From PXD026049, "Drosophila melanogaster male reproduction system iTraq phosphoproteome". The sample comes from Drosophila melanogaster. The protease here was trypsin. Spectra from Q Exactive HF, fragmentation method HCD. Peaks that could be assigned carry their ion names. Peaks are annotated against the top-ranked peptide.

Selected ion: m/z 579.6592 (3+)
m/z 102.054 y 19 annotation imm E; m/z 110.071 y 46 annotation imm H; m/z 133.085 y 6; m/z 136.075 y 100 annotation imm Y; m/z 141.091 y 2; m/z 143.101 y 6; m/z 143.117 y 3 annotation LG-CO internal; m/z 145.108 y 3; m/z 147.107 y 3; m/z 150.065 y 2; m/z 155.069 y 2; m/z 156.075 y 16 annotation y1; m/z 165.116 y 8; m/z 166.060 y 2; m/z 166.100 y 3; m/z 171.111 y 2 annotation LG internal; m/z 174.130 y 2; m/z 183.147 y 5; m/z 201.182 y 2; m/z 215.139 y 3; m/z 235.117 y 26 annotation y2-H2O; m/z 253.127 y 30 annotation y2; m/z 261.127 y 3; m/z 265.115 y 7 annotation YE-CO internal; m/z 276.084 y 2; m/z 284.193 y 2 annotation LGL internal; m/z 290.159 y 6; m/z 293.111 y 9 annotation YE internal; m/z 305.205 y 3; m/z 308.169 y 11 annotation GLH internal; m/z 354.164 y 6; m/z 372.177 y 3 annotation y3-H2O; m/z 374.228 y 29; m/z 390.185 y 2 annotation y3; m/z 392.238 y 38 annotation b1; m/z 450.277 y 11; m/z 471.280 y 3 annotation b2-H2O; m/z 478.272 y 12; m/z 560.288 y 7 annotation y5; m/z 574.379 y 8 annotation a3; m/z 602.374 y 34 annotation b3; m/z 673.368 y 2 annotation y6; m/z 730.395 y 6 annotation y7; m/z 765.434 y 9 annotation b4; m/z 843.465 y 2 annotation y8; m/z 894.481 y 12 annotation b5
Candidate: [iTRAQ8plex]-SPIYELGLGLHPH
Posterior probability: 99%
Formula: C74[13C]7H125N20[15N]O21; Calculated mass: 1735.9564 Da; Precursor mass error: -0.4 ppm; Matched intensity: 77%; Bond coverage: 10 of 12; From protein: Heat shock protein 26 (Hsp26, P02517); Residues: 18-30; Organism: Drosophila melanogaster; Precursor neutral mass: 1735.956 Da; Peptide ends: one end was not made by the enzyme